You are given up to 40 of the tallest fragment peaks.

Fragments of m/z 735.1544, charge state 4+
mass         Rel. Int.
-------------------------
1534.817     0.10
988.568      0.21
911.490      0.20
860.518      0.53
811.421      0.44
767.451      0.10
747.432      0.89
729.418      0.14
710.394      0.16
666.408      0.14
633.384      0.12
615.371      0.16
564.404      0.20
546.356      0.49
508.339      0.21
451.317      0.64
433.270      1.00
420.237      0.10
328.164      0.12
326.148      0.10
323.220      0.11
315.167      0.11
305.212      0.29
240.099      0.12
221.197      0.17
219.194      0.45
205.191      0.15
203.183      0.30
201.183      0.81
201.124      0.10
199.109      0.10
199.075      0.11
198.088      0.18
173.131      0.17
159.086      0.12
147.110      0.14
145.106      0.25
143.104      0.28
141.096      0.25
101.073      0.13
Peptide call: [iTRAQ8plex]-QISNLQQSISDAEQRGENALK[iTRAQ8plex] (confident, 99%)
Chemical formula: C109[13C]14H209N37[15N]2O43; Calculated monoisotopic mass: 2936.5777 Da; Backbone bonds with an ion: 12 of 20; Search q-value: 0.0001; Species: Homo sapiens; Observed mass: 2936.588 Da
Peaks accounted for: int(IS) = 201.124, cleaved tag = 305.212, int(ISN) = 315.167, b1 = 433.270, y1 = 451.317, b2 = 546.356, y2 = 564.404, b3-18 = 615.371, b3 = 633.384, y10^2+ = 710.394, b4-18 = 729.418, b4 = 747.432, y12^2+ = 811.421, b5 = 860.518, y14^2+ = 911.490, b6 = 988.568, y11 = 1534.817

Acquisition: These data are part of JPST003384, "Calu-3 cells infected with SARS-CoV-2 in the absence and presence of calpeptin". Species: Homo sapiens. Sample details: strain: Calu-3; material: cells. For digestion, trypsin was used. For these measurements the instrument was TripleTOF 5600.